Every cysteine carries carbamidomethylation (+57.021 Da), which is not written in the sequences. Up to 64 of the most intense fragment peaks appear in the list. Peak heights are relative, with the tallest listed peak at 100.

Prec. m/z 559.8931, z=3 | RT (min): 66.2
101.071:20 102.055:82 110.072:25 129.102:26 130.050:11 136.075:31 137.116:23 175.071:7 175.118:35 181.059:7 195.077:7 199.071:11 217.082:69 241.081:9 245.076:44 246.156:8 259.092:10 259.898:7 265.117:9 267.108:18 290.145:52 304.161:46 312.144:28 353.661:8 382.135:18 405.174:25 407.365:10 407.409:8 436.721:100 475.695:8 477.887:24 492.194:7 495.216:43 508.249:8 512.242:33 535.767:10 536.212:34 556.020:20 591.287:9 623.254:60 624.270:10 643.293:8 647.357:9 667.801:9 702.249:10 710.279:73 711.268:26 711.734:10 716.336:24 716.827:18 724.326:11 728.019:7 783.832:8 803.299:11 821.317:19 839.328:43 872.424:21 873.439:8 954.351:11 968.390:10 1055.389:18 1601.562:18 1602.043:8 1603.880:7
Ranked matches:
1. HEDLQTDESSMDDR (99%)
Modified residues: none
Calculated mass: 1676.6584 Da
Mass error: -0.6 ppm
Bond coverage: 12 of 13
Protein: Ran-binding protein 10 (RANBP10, Q6VN20)
Position in protein: 481-494
Organism: Homo sapiens
Observed mass: 1676.657 Da
Stretches of unproven order: H1-E2
Peak annotations: 175.118 [y1]; 290.145 [y2]; 405.174 [y3]; 536.212 [y4]; 623.254 [y5]; 710.279 [y6]; 839.328 [y7]; 954.351 [y8]; 1055.389 [y9]; 267.108 [b2]; 382.135 [b3]; 495.216 [b4]; 312.144 [b5^2+]; 724.326 [b6]; 968.390 [b8]; 821.317 [y7-H2O]; 353.661 [b6-H2O^2+]; 475.695 [b8-H2O^2+]; 101.071 [Q immonium]; 102.055 [E immonium]; 110.072 [H immonium]

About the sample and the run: Biological source: Homo sapiens. FFPE prostatectomy tissue protein extracts, spiked with a super-SILAC standard, FASP digestion, strong anion exchange (SAX) fractionation into six fractions, LC-MS/MS on a Q Exactive. The protein sample was treated with trypsin for digestion. The technique used to fragment the peptides was HCD.